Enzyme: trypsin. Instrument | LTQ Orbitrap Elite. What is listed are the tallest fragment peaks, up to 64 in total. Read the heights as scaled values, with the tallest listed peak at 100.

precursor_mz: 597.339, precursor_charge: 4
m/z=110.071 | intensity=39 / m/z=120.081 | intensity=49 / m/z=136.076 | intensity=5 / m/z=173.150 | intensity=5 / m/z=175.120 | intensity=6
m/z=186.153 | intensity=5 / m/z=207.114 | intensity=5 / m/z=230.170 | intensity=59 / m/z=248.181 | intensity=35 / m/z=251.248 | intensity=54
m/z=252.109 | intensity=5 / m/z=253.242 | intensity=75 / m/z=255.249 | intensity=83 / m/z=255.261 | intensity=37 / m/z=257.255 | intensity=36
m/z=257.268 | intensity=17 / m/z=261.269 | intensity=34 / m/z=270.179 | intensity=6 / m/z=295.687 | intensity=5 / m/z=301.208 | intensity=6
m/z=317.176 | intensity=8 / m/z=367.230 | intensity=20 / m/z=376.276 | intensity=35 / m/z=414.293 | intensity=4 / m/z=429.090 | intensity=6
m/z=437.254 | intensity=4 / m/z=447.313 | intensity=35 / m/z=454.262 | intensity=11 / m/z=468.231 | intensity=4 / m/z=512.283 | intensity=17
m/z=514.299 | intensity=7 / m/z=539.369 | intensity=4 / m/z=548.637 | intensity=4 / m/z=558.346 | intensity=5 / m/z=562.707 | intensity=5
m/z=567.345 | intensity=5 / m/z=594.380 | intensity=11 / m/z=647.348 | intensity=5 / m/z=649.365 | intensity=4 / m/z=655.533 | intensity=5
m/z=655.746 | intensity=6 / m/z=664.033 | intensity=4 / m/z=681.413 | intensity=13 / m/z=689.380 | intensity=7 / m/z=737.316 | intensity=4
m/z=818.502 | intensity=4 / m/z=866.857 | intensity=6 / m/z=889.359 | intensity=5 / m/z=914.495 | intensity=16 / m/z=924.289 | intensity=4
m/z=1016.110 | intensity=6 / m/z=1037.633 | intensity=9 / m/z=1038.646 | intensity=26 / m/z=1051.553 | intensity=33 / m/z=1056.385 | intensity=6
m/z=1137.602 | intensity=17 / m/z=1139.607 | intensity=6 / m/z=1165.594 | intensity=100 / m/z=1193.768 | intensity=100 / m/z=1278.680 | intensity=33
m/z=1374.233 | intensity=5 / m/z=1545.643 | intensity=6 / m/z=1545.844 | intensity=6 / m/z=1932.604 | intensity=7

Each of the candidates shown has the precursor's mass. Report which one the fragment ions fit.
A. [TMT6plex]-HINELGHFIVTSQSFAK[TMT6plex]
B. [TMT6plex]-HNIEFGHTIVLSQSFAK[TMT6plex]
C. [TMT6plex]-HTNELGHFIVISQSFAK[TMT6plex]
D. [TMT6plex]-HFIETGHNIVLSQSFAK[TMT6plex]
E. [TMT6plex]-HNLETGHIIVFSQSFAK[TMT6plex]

D
For the b and y ions, the match counts are 6 for A, 9 for B, 9 for C, 12 for D and 6 for E.

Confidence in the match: secure
Fragment ions: 110.071 [H immonium], 120.081 [F immonium], 230.170 [tag ion], 367.230 [b1+], 376.276 [y1+], 447.313 [y2+], 514.299 [b2+], 594.380 [y3+], 647.348 [b15+++], 681.413 [y4+], 689.380 [b10++], 914.495 [b6+], 1051.553 [b7+], 1137.602 [a8+], 1165.594 [b8+], 1278.680 [b9+]